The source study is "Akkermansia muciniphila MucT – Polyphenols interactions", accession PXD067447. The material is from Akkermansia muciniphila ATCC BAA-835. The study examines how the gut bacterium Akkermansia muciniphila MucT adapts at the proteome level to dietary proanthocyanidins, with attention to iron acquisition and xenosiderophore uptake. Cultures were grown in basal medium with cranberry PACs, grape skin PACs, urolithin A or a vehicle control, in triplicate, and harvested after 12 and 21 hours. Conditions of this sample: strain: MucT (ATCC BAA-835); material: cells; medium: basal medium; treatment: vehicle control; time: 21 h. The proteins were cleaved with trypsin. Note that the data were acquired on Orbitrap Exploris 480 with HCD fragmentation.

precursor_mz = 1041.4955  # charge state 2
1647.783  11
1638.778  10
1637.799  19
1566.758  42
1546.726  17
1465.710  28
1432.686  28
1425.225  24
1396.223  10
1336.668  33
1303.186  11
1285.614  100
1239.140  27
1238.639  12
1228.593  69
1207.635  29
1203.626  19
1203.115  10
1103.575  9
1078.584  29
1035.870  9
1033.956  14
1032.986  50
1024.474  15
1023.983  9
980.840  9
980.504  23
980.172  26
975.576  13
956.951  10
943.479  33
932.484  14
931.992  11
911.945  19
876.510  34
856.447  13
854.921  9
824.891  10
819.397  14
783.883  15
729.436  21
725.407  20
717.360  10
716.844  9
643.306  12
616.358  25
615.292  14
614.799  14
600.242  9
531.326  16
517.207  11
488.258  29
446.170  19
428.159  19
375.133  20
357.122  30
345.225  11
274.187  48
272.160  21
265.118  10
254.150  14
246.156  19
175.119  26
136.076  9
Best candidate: GITYTNFGPGMSMGHSVVAR
Reliability: secure
Modified residues: none | Chemical formula: C90H140N26O27S2 | Calculated mass: 2080.9823 Da | Error: -2.8 ppm | Cleavages seen: 13 of 19 | Stretches of unproven order: G1-T3, P9-M11, G14-H15, S16-V17
Peaks accounted for: 175.119: y1, 246.156: y2, 345.225: y3, 531.326: y5, 725.407: y7, 856.447: y8, 943.479: y9, 1228.593: y12, 614.799: y12²⁺, 1285.614: y13, 643.306: y13²⁺, 1432.686: y14, 716.844: y14²⁺, 1546.726: y15, 1647.783: y16, 272.160: b3, 254.150: b3-H2O, 1032.986: precursor-NH3²⁺, 136.076: imm(Y)